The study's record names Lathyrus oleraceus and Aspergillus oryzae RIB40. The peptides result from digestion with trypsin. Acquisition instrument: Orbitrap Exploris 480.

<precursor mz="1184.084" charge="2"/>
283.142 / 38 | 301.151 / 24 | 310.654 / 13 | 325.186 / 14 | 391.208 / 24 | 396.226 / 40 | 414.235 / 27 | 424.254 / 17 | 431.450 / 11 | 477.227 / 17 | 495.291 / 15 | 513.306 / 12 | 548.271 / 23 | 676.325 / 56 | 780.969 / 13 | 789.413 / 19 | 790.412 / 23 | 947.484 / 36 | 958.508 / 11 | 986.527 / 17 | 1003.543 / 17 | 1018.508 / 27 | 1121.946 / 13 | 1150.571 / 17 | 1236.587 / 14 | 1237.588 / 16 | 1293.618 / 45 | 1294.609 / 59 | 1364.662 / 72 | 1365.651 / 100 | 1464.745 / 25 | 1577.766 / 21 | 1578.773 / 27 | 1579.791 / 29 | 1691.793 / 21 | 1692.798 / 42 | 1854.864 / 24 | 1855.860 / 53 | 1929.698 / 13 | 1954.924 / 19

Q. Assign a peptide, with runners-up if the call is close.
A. AAASIVYNNVAGSMAGTLGAAQSDK (prob. 99%)

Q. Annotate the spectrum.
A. b4-H2O = 283.142, b4 = 301.151, b5-H2O = 396.226, b5 = 414.235, y4 = 477.227, b6-H2O = 495.291, b6 = 513.306, y5 = 548.271, y7 = 676.325, y8 = 789.413, b8 = 790.412, y10 = 947.484, y11 = 1018.508, y13 = 1236.587, y13 isotope = 1237.588, y14 = 1293.618, y15 = 1364.662, y17 = 1577.766, b17 = 1578.773, y18 = 1691.793, y18 isotope = 1692.798, y19 = 1854.864

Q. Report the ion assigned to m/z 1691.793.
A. m/z 1691.793 is due to y18, that is, the last 18 residues (NNVAGSMAGTLGAAQSDK), charge 1+.

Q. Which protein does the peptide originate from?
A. probable leucine aminopeptidase 2 (lap2, Q2ULM2, Aspergillus oryzae), residues 162 to 186.